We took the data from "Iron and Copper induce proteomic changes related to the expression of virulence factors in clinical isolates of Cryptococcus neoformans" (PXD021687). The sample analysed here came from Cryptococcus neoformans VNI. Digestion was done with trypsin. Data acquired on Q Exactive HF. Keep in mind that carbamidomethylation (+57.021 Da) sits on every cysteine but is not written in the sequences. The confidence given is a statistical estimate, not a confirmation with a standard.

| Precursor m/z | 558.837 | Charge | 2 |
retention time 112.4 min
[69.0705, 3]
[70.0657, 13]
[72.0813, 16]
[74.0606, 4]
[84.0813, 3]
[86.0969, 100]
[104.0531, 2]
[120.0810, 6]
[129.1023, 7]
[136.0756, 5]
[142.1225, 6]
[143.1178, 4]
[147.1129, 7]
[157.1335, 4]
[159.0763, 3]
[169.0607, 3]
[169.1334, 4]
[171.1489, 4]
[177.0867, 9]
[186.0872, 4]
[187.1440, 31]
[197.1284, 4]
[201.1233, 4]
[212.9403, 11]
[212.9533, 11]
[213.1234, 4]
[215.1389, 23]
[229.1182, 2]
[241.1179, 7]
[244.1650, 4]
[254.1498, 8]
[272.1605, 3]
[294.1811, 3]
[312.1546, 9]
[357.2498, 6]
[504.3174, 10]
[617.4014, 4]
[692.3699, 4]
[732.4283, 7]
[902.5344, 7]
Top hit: ITGIDLPLFK (99%)
Molecular formula: C54H89N11O14 | Taxon: Cryptococcus neoformans | Stretches of unproven order: I1-T2, P7-L8
Matched peaks:
147.1129	y(1)
294.1811	y(2)
504.3174	y(4)
617.4014	y(5)
732.4283	y(6)
902.5344	y(8)
215.1389	b(2)
272.1605	b(3)
129.1023	y(1)-H2O
197.1284	b(2)-H2O
254.1498	b(3)-H2O
187.1440	a(2)
244.1650	a(3)
159.0763	int. TG
201.1233	int. ID-CO
229.1182	int. ID
70.0657	imm. P
74.0606	imm. T
84.0813	imm. K-NH3
86.0969	imm. L/I
120.0810	imm. F